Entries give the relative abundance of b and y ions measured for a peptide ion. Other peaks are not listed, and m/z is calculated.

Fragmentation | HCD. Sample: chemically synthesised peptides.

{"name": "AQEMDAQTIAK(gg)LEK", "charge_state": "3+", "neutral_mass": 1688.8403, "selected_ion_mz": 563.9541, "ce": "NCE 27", "ms2": [[147.113,120,"y1"],[200.103,549,"b2"],[276.155,90,"y2"],[329.146,120,"b3"],[351.711,60,"y5^2+"],[389.239,170,"y3"],[408.253,90,"y6^2+"],[458.777,50,"y7^2+"],[460.186,20,"b4"],[575.213,150,"b5"],[615.838,60,"y10^2+"],[631.377,260,"y4"],[646.250,110,"b6"],[681.358,130,"y11^2+"],[702.414,999,"y5"],[745.880,350,"y12^2+"],[774.309,80,"b7"],[815.499,420,"y6"],[875.356,110,"b8"],[916.546,549,"y7"],[1044.605,110,"y8"],[1115.642,30,"y9"],[1230.669,60,"y10"]]}

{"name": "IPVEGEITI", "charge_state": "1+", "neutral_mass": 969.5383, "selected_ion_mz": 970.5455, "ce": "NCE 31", "ms2": [[211.144,180,"b2"],[233.150,50,"y2"],[310.213,110,"b3"],[439.255,240,"b4"],[496.277,110,"b5"],[625.319,999,"b6"],[661.340,20,"y6"],[738.403,260,"b7"],[839.451,110,"b8"],[857.461,130,"y8"]]}

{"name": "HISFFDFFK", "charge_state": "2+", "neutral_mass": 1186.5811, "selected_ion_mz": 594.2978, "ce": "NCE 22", "ms2": [[147.113,80,"y1"],[251.150,819,"b2"],[294.181,60,"y2"],[338.182,30,"b3"],[441.250,160,"y3"],[485.251,10,"b4"],[556.277,20,"y4"],[632.319,10,"b5"],[703.345,30,"y5"],[747.346,160,"b6"],[850.413,40,"y6"],[894.414,80,"b7"],[937.445,999,"y7"],[1041.483,90,"b8"],[1050.530,210,"y8"]]}

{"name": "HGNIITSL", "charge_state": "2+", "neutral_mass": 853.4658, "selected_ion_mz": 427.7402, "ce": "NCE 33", "ms2": [[110.071,140,"Imm-H"],[132.102,380,"y1"],[195.088,150,"b2"],[219.134,430,"y2"],[309.131,380,"b3"],[318.677,60,"b6^2+"],[320.182,40,"y3"],[422.215,999,"b4"],[535.299,230,"b5"],[636.346,40,"b6"],[723.378,20,"b7"]]}

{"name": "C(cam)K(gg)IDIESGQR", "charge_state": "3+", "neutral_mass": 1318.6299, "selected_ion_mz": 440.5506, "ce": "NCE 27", "ms2": [[175.119,100,"y1"],[224.119,60,"y4^2+"],[303.178,40,"y2"],[316.147,40,"b4^2+"],[345.182,10,"y6^2+"],[360.199,230,"y3"],[403.176,70,"b2"],[437.210,10,"b6^2+"],[447.231,999,"y4"],[516.260,60,"b3"],[576.274,450,"y5"],[631.287,330,"b4"],[689.358,30,"y6"],[744.371,230,"b5"],[804.385,20,"y7"],[873.413,30,"b6"]]}

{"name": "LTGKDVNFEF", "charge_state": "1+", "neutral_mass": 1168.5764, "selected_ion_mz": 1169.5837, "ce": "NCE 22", "ms2": [[400.255,100,"b4"],[515.282,180,"b5"],[614.351,719,"b6"],[728.394,410,"b7"],[770.336,30,"y6"],[875.462,769,"b8"],[898.430,50,"y7"],[955.452,250,"y8"],[1004.505,999,"b9"],[1056.500,50,"y9"]]}

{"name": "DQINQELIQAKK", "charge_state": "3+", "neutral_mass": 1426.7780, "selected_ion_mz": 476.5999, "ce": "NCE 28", "ms2": [[147.113,120,"y1"],[237.655,30,"y4^2+"],[244.093,789,"b2"],[275.208,90,"y2"],[294.197,110,"y5^2+"],[346.245,150,"y3"],[350.739,80,"y6^2+"],[357.177,70,"b3"],[415.261,60,"y7^2+"],[471.220,10,"b4"],[474.303,370,"y4"],[479.290,150,"y8^2+"],[536.311,979,"y9^2+"],[587.388,470,"y5"],[592.854,999,"y10^2+"],[599.278,70,"b5"],[656.883,20,"y11^2+"],[700.472,300,"y6"],[728.321,90,"b6"],[829.514,250,"y7"],[841.405,30,"b7"],[957.573,120,"y8"],[1071.616,50,"y9"]]}

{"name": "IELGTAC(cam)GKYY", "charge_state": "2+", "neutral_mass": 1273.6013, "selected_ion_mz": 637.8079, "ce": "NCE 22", "ms2": [[182.081,200,"y1"],[243.134,999,"b2"],[345.145,200,"y2"],[356.218,190,"b3"],[413.239,50,"b4"],[431.692,20,"y7^2+"],[465.739,40,"b9^2+"],[473.239,40,"y3"],[514.287,40,"b5"],[516.745,360,"y9^2+"],[530.261,110,"y4"],[547.271,160,"b10^2+"],[581.266,30,"y10^2+"],[585.324,60,"b6"],[690.292,210,"y5"],[745.355,60,"b7"],[761.329,190,"y6"],[802.376,30,"b8"],[862.376,170,"y7"],[919.398,609,"y8"],[930.471,200,"b9"],[1032.482,809,"y9"],[1093.535,180,"b10"],[1161.525,140,"y10"]]}